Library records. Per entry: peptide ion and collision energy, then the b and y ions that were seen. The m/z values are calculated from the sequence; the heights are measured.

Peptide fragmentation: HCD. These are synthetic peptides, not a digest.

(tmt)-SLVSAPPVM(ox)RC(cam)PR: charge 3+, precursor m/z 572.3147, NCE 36
175.119 : 21 [y1+]
272.172 : 15 [y2+]
294.655 : 5 [y4++]
317.202 : 14 [b1+]
430.286 : 24 [b2+]
432.202 : 7 [y3+]
514.760 : 6 [y8++]
529.355 : 27 [b3+]
588.303 : 3 [y4+]
593.795 : 3 [y10++]
616.387 : 57 [b4+]
643.329 : 4 [y11++]
687.424 : 100 [b5+]
699.871 : 4 [y12++]
722.386 : 5 [b11++]
770.912 : 2 [b12++]
784.477 : 3 [b6+]

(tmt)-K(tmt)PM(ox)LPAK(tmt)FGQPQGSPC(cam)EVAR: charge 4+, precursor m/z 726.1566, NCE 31
294.218 : 50 [b1++]
472.804 : 25 [b4++]
550.761 : 50 [y10++]
587.428 : 25 [b1+]
601.370 : 100 [b10+++]
676.407 : 25 [b12+++]
724.425 : 25 [b14+++]
731.350 : 25 [y6+]
875.404 : 25 [y8+]
901.552 : 50 [b10++]
979.509 : 50 [y16++]
1100.515 : 75 [y10+]
1158.096 : 25 [y19++]

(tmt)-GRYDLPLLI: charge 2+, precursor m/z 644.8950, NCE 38
132.102 : 4 [y1+]
245.186 : 14 [y2+]
361.195 : 100 [b4++]
417.737 : 22 [b5++]
443.293 : 1 [b2+]
455.323 : 4 [y4+]
466.264 : 68 [b6++]
522.806 : 77 [b7++]
568.407 : 2 [y5+]
579.348 : 34 [b8++]
721.383 : 25 [b4+]
834.467 : 9 [b5+]
931.520 : 1 [b6+]
1044.604 : 15 [b7+]
1157.688 : 2 [b8+]

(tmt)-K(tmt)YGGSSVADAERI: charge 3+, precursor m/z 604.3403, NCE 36
132.102 : 2 [y1+]
288.203 : 13 [y2+]
294.218 : 9 [b1++]
375.749 : 6 [b2++]
404.260 : 6 [b3++]
417.246 : 1 [y3+]
432.771 : 5 [b4++]
476.287 : 7 [b5++]
488.283 : 50 [y4+]
519.803 : 21 [b6++]
569.337 : 21 [b7++]
587.428 : 2 [b1+]
603.310 : 5 [y5+]
662.369 : 100 [b9++]
674.347 : 7 [y6+]
697.888 : 17 [b10++]
762.409 : 16 [b11++]
773.415 : 3 [y7+]
860.447 : 2 [y8+]
947.479 : 1 [y9+]
1004.501 : 2 [y10+]
1061.522 : 3 [y11+]
1224.585 : 3 [y12+]

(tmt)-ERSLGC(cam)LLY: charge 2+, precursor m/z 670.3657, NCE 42
182.081 : 20 [y1+]
295.165 : 12 [y2+]
359.213 : 11 [b1+]
386.729 : 15 [b5++]
408.249 : 14 [y3+]
466.745 : 100 [b6++]
515.314 : 11 [b2+]
523.287 : 24 [b7++]
579.829 : 6 [b8++]
602.346 : 5 [b3+]
772.451 : 22 [b5+]
932.482 : 40 [b6+]
981.519 : 4 [y8+]
1045.566 : 15 [b7+]

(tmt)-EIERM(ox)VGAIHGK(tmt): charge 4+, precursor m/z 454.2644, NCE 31
285.682 : 55 [y3++]
342.224 : 2 [y4++]
359.213 : 3 [b1+]
376.276 : 8 [y1+]
379.224 : 4 [b4++]
405.239 : 1 [y9+++]
406.253 : 4 [y6++]
433.297 : 100 [y2+]
452.742 : 1 [b5++]
455.787 : 3 [y7++]
461.254 : 4 [b10+++]
472.297 : 3 [b2+]
480.261 : 1 [b11+++]
502.276 : 1 [b6++]
529.305 : 2 [y8++]
530.787 : 5 [b7++]
566.305 : 38 [b8++]
570.356 : 14 [y3+]
601.339 : 4 [b3+]
622.847 : 45 [b9++]
1131.603 : 3 [b8+]

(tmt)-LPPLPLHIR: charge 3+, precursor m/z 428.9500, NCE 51
175.119 : 11 [y1+]
213.135 : 1 [y3++]
288.203 : 4 [y2+]
343.254 : 100 [b1+]
425.262 : 4 [y3+]
440.307 : 3 [b2+]
538.346 : 2 [y4+]
635.399 : 3 [y5+]

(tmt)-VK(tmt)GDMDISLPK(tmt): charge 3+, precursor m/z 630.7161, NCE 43
237.168 : 8 [y2++]
329.239 : 10 [b1+]
343.752 : 3 [b2++]
372.263 : 1 [b3++]
376.276 : 26 [y1+]
429.776 : 54 [b4++]
473.328 : 100 [y2+]
495.296 : 5 [b5++]
552.810 : 99 [b6++]
586.413 : 6 [y3+]
609.352 : 9 [b7++]
652.868 : 11 [b8++]
673.445 : 8 [y4+]
781.455 : 1 [y10++]
786.529 : 5 [y5+]
858.545 : 4 [b4+]
1032.596 : 3 [y7+]
1104.612 : 9 [b6+]
1147.623 : 1 [y8+]
1217.696 : 1 [b7+]
1304.728 : 2 [b8+]

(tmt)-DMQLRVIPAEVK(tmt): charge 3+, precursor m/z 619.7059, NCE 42
345.197 : 60 [b1+]
376.276 : 90 [y1+]
386.742 : 9 [y5++]
437.244 : 100 [b5++]
475.344 : 55 [y2+]
476.238 : 37 [b2+]
486.779 : 22 [b6++]
543.321 : 20 [b7++]
570.869 : 4 [y8++]
591.847 : 6 [b8++]
604.296 : 82 [b3+]
604.387 : 26 [y3+]
627.366 : 12 [b9++]
675.424 : 32 [y4+]
691.887 : 33 [b10++]
717.380 : 23 [b4+]
741.421 : 6 [b11++]
756.960 : 30 [y11++]
772.477 : 95 [y5+]
873.481 : 6 [b5+]
885.561 : 12 [y6+]
972.550 : 3 [b6+]
984.629 : 5 [y7+]
1085.634 : 5 [b7+]
1253.724 : 2 [b9+]
1382.766 : 7 [b10+]
1481.835 : 1 [b11+]

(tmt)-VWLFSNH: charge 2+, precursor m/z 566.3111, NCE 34
156.077 : 100 [y1+]
270.120 : 13 [y2+]
329.239 : 24 [b1+]
357.152 : 9 [y3+]
515.318 : 28 [b2+]
617.304 : 6 [y5+]
628.402 : 52 [b3+]
775.470 : 39 [b4+]
862.502 : 29 [b5+]
976.545 : 35 [b6+]

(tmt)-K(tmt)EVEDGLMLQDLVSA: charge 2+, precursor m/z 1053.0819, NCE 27
276.155 : 1 [y3+]
587.428 : 1 [b1+]
615.361 : 3 [b7++]
632.325 : 2 [y6+]
680.881 : 9 [b8++]
716.471 : 1 [b2+]
737.423 : 12 [b9++]
745.409 : 1 [y7+]
801.452 : 19 [b10++]
815.539 : 1 [b3+]
858.966 : 100 [b11++]
915.508 : 88 [b12++]
944.582 : 1 [b4+]
965.042 : 66 [b13++]
1008.558 : 16 [b14++]
1046.555 : 1 [y10+]
1059.609 : 9 [b5+]
1229.714 : 4 [b7+]
1360.755 : 4 [b8+]
1473.839 : 3 [b9+]

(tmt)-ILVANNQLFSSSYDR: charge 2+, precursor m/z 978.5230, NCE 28
175.119 : 81 [y1+]
343.254 : 100 [b1+]
456.338 : 84 [b2+]
555.407 : 98 [b3+]
626.444 : 32 [b4+]
627.273 : 8 [y5+]
714.305 : 25 [y6+]
740.487 : 16 [b5+]
854.530 : 13 [b6+]
861.374 : 14 [y7+]
974.458 : 23 [y8+]
982.588 : 19 [b7+]
1095.672 : 22 [b8+]
1216.559 : 13 [y10+]
1242.741 : 15 [b9+]
1330.602 : 30 [y11+]
1401.639 : 64 [y12+]
1500.708 : 36 [y13+]
1613.792 : 37 [y14+]
1781.927 : 14 [b14+]

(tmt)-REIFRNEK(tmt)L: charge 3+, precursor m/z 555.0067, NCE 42
132.102 : 15 [y1+]
193.639 : 11 [b1++]
258.161 : 22 [b2++]
314.703 : 7 [b3++]
386.271 : 46 [b1+]
388.237 : 4 [b4++]
444.777 : 17 [y5++]
466.287 : 39 [b5++]
489.360 : 85 [y2+]
515.314 : 41 [b2+]
518.311 : 24 [y6++]
523.309 : 26 [b6++]
574.853 : 52 [y7++]
587.830 : 57 [b7++]
618.402 : 39 [y3+]
628.398 : 20 [b3+]
639.374 : 39 [y8++]
732.445 : 100 [y4+]
775.466 : 28 [b4+]
1174.653 : 7 [b7+]